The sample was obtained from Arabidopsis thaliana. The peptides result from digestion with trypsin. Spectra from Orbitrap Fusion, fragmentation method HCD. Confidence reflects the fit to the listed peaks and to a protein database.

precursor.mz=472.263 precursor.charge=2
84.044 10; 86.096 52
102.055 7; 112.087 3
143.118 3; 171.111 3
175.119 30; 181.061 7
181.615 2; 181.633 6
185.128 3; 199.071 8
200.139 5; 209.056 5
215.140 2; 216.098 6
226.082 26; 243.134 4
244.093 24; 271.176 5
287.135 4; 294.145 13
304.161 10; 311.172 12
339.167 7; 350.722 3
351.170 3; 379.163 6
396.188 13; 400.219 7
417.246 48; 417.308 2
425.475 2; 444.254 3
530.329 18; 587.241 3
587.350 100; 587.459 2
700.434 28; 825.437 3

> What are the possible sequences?
ENIGILER
Estimated confidence: 99%

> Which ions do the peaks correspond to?
84.044 imm(E-H2O)
86.096 imm(L/I)
102.055 a_1
112.087 imm(R-NH3)
143.118 int. IG-CO
171.111 int. IG
175.119 y_1
215.140 int. LE-CO
216.098 a_2
226.082 b_2-H2O
243.134 int. LE
244.093 b_2
287.135 y_2-NH3
304.161 y_2
339.167 b_3-H2O
350.722 y_6 2+
396.188 b_4-H2O
400.219 y_3-NH3
417.246 y_3
530.329 y_4
587.350 y_5
700.434 y_6

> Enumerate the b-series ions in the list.
b2.

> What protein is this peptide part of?
RNI-like superfamily protein (MFC19.17, Q9FHI6), residues 636 to 643; it is shared, with other genes numbering 1.